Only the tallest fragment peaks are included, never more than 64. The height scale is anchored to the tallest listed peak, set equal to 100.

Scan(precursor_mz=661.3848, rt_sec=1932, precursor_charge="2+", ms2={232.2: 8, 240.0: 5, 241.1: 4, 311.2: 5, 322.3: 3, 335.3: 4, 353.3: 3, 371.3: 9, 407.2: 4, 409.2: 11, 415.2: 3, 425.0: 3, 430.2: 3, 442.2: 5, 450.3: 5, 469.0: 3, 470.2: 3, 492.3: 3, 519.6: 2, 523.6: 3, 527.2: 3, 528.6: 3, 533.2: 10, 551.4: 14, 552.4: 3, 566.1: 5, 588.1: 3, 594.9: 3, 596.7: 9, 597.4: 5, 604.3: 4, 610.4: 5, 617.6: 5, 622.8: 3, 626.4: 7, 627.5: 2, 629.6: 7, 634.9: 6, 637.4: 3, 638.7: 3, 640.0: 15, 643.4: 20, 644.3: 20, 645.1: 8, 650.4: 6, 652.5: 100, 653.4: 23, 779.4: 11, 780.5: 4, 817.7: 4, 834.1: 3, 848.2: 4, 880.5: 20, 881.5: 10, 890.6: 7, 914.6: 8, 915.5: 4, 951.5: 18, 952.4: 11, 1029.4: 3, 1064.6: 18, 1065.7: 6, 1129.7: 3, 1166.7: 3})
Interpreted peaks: 322.3 -> y2, 450.3 -> y3, 551.4 -> y4, 650.4 -> y5, 779.4 -> y6, 880.5 -> y7, 951.5 -> y8, 1064.6 -> y9, 371.3 -> b3, 442.2 -> b4, 240.0 -> b2-H2O, 353.3 -> b3-H2O, 533.2 -> y9++ or y4-H2O, 652.5 -> precursor-H2O++, 552.4 -> y4 M+1, 780.5 -> y6 M+1, 881.5 -> y7 M+1, 952.4 -> y8 M+1, 1065.7 -> y9 M+1
Proposed peptides:
* EKLATEVTKFR, probability 0.99
PTMs: none
Formula: C59H100N16O18
Mass error: +11.3 ppm
Backbone bonds with an ion: 8 of 10
Neutral mass: 1320.755 Da

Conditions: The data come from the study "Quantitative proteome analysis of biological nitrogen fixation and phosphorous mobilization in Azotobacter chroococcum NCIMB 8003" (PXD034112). Conditions of this sample: organism: Azotobacter chroococcum; strain: NCIMB 8003; material: cells. The protein sample was treated with trypsin for digestion. Acquisition details: instrument Orbitrap Fusion, fragmentation CID. Fragments were measured at unit resolution, so match them within 0.5 m/z.